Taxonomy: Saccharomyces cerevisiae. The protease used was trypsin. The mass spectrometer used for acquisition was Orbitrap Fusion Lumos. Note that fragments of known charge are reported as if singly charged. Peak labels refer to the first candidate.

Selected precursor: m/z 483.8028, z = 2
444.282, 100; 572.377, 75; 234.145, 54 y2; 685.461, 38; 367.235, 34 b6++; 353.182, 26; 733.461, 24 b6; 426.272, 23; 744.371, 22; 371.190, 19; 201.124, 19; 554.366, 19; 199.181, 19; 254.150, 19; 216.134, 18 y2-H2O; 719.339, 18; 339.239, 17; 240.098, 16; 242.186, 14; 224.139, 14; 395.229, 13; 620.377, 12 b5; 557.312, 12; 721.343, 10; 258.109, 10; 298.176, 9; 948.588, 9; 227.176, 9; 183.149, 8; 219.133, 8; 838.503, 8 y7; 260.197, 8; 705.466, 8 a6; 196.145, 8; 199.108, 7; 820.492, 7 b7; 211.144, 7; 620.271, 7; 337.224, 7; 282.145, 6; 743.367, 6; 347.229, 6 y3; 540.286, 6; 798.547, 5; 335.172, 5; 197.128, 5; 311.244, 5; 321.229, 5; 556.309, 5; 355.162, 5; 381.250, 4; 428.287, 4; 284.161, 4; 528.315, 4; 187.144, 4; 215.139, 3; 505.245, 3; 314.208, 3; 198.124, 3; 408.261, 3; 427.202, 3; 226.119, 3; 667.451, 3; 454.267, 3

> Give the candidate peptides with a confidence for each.
KYSIKISK - strong, 95%

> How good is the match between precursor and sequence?
We calculate m/z 483.8028, so the error is +0.1 ppm.

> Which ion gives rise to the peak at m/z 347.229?
mz=347.229; ion=y3; description=the last 3 residues (ISK), charge 1+